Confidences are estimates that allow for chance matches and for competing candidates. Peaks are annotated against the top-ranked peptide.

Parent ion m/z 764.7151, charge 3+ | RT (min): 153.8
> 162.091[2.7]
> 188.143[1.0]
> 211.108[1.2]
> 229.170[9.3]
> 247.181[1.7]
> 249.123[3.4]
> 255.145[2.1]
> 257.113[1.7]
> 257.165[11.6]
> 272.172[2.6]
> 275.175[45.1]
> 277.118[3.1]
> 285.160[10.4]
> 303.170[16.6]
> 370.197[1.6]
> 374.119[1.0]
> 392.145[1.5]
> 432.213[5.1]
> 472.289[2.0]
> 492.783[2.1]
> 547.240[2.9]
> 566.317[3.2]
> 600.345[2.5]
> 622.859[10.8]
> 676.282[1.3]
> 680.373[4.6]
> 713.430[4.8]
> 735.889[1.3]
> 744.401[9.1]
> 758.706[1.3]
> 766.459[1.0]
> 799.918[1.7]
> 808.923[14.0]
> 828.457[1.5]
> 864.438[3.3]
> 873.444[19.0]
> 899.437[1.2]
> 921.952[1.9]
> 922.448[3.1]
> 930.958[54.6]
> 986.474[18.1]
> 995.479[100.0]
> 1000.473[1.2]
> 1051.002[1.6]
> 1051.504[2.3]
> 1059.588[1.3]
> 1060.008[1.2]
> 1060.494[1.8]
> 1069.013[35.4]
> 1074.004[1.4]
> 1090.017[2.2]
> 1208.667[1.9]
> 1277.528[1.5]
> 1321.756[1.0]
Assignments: 272.172 is y2+, 472.289 is y4+, 600.345 is y5+, 713.430 is y6+, 828.457 is y7+, 492.783 is y8++, 566.317 is y9++, 622.859 is y10++, 680.373 is y11++, 744.401 is y12++, 808.923 is y13++, 873.444 is y14++, 930.958 is y15++, 995.479 is y16++, 1069.013 is y17++, 303.170 is b2+, 432.213 is b3+, 547.240 is b4+, 676.282 is b5+, 255.145 is y2-NH3+, 735.889 is y12-NH3++, 799.918 is y13-H2O++, 864.438 is y14-H2O++, 921.952 is y15-H2O++, 922.448 is y15-NH3++, 986.474 is y16-H2O++, 1060.008 is y17-H2O++, 1060.494 is y17-NH3++, 285.160 is b2-H2O+, 275.175 is a2+, 758.706 is precursor-H2O+++, 249.123 is internal FE-CO, 277.118 is internal FE, 374.119 is internal EDE, 392.145 is internal FED
Top candidate: (+42.01)-LFEDEEQDLFRDLQSLPR
ID confidence: probable, 85%
Could also be: none of these (unlikely, 15%)
Modified residues: acetylation on the N-terminus
Formula: C101H154N26O35
Theoretical neutral mass: 2291.1070 Da
Protein match: AT21416p (Past1, Q8T8W3)
Taxon: Drosophila melanogaster
Neutral mass: 2291.123 Da
Residues whose order the peaks leave open: S15-L16, P17-R18

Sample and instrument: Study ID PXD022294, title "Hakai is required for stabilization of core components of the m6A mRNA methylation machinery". Organism of origin: Drosophila melanogaster. Recorded for this sample: strain: S2R+; material: cells; silac mix: Hakai knockdown (heavy) vs lacZ control knockdown (light), forward. The digestion used trypsin. Mass spectrometer Q Exactive Plus, fragmentation HCD.